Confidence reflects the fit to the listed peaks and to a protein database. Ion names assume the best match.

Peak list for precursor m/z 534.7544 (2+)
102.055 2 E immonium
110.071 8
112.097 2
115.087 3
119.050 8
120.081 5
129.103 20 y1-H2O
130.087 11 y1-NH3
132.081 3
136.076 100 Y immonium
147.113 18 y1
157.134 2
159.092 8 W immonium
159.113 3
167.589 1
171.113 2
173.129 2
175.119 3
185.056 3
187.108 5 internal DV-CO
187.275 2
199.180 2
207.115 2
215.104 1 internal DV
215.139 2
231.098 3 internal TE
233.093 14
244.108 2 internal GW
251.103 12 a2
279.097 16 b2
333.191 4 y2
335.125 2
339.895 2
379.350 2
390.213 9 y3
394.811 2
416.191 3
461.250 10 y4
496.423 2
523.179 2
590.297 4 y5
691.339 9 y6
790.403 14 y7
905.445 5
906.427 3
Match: YDVTEAGWK (confidence 99%)
Modified residues: none
Formula: C49H69N11O16
Mass error: +1.8 ppm
Share of listed intensity explained: 74%
Backbone bonds with an ion: 7 of 8
Order not shown by the fragments: Y1-D2

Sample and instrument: Conditions of this sample: organism: Treponema pedis; material: cell pellet. The protease here was trypsin. For these measurements the instrument was Q Exactive.